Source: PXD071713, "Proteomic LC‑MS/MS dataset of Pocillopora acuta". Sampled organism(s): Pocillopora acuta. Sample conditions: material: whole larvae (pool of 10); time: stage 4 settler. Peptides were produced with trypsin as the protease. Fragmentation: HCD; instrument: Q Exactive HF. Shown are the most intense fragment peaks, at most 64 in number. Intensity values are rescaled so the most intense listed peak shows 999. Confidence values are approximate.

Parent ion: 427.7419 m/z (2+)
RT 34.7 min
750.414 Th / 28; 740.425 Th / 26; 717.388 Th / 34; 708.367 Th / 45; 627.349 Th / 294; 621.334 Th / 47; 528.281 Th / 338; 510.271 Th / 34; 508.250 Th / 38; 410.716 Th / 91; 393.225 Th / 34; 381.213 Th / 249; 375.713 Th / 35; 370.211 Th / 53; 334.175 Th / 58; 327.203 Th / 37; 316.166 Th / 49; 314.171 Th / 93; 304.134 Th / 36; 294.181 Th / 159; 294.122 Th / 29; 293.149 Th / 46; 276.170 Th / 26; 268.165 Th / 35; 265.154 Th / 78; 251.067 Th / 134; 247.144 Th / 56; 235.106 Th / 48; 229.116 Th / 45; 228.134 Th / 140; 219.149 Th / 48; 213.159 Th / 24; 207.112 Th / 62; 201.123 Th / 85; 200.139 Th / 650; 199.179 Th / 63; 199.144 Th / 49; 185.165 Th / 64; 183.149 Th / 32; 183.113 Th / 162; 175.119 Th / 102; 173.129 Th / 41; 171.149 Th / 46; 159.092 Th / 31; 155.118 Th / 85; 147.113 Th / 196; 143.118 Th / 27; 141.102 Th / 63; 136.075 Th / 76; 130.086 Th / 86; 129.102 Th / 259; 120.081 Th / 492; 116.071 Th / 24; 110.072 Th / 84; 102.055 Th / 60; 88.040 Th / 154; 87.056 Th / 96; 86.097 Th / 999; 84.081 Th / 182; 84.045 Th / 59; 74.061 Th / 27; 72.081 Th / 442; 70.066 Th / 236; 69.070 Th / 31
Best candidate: NLVFSFK
Certainty: 99%
Alternatives: none found
Modifications: none | Backbone bonds with an ion: 5 of 6 | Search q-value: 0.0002 | Measured neutral mass: 853.469 Da | Residues whose order the peaks leave open: N1-L2
Ion assignments: 72.081 (V immonium); 84.081 (K-NH3 immonium); 86.097 (L/I immonium); 87.056 (a1); 120.081 (F immonium); 129.102 (y1-H2O); 130.086 (y1-NH3); 147.113 (y1); 185.165 (int LV-CO); 200.139 (a2); 207.112 (int FS-CO); 213.159 (int LV); 219.149 (int VF-CO); 228.134 (b2); 235.106 (int FS); 247.144 (int VF); 276.170 (y2-H2O); 294.181 (y2); 316.166 (int VFS-H2O); 327.203 (b3); 334.175 (int VFS); 381.213 (y3); 510.271 (y4-H2O); 528.281 (y4); 627.349 (y5); 708.367 (b6)